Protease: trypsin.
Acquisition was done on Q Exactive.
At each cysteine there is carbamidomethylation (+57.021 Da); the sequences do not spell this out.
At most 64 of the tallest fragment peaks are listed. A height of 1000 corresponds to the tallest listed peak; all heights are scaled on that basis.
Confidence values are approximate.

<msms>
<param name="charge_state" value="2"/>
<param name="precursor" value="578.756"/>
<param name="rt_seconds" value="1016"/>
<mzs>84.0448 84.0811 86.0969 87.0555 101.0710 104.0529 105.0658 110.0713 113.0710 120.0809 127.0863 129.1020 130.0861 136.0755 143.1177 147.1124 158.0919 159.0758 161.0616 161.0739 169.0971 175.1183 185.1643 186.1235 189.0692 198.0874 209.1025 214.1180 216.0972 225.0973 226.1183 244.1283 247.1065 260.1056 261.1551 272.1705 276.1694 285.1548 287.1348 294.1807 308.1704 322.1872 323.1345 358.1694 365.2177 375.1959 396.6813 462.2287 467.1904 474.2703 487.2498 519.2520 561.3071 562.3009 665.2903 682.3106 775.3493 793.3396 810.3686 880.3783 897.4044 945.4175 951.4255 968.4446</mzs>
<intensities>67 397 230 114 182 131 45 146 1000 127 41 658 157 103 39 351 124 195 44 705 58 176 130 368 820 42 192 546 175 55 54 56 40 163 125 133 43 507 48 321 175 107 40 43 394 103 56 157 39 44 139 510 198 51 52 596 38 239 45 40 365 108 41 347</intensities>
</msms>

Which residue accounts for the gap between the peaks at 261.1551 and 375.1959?
Here the gap is 114.0408, a match for asparagine (N) with its residue mass of 114.0429.

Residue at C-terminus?
Lysine (K).

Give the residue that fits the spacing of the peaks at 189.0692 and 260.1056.
That is a gap of 71.0364, so it matches alanine (A) (residue mass 71.0371).

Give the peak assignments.
ion	m/z
y1 +K	147.1124
y2 +N	261.1551
y3 +N	375.1959
y4 +S	462.2287
y5 +G	519.2520
y6 +Y	682.3106
y7 +Q	810.3686
y8 +S	897.4044
y9 +A	968.4446
b2 +GM	189.0692
b3 +A	260.1056
y1-H2O	129.1020
y1-NH3	130.0861
y2-NH3	244.1283
y3-NH3	358.1694
y6-NH3	665.2903
y7-NH3	793.3396
y7-H2O 2+	396.6813
y8-NH3	880.3783
y9-NH3	951.4255
a2	161.0739
internal AS	159.0758
internal SQ-H2O	198.0874
internal SQ	216.0972
internal ASQ	287.1348
imm Q-NH3	84.0448
imm K-NH3	84.0811
imm N	87.0555
imm Q	101.0710
imm M	104.0529
imm Y	136.0755

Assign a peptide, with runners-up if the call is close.
#1 GMASQYGSNNK (high, 99%)

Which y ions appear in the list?
y1, y2, y3, y4, y5, y6, y7, y8 and y9.